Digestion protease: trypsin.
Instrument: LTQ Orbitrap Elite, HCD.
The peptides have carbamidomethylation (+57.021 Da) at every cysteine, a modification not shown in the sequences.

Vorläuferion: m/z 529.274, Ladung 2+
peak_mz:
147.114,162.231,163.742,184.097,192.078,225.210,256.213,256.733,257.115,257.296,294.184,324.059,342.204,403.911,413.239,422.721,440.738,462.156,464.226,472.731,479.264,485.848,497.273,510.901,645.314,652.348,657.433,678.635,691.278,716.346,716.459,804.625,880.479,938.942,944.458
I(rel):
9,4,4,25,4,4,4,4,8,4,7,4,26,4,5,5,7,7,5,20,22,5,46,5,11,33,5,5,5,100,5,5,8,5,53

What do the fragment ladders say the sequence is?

With m/z 529.274 and charge 2+, the precursor has a neutral mass of 1056.533 Da.

From a start of water plus a proton (19.018), the y ions read from the C-terminal end:
y1 147.114: +128.096 = K
y2 294.184: +147.070 = F
y(n) 645.314: +351.130 = residues left unassigned
y(n) 716.346: +71.032 = A
y(n) 944.458: +228.112 = a gap that may be D + L/I, or E + V, or M + P (this step gives no order)
Last y -> MH+ (whole peptide): 113.08 = L/I

Starting from a proton (1.007), the b series reads from the N-terminus:
b(n) 342.204: +341.197 = residues left unassigned
b(n) 413.239: +71.035 = A

Putting the steps together: L[gap 228.112]A[gap 351.130]FK. This is not a full sequence. Leu and Ile weigh the same, so both are written L.

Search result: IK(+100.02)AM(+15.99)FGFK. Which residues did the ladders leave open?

K(+100.02) accounts for the 228.112 gap (calc. 228.111).
M(+15.99)FG accounts for the 351.130 gap (calc. 351.125).
Whole peptide: calculated 1056.531 Da, measured 1056.533.

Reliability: near certain, 99%
Annotated peaks: 716.346 (y6), 944.458 (y7), 497.273 (precursor-CH4SO++), 652.348 (y6-CH4SO), 342.204 (b2), 472.731 (y7++), 645.314 (y5), 147.114 (y1), 294.184 (y2), 413.239 (b3), 464.226 (y7-NH3++)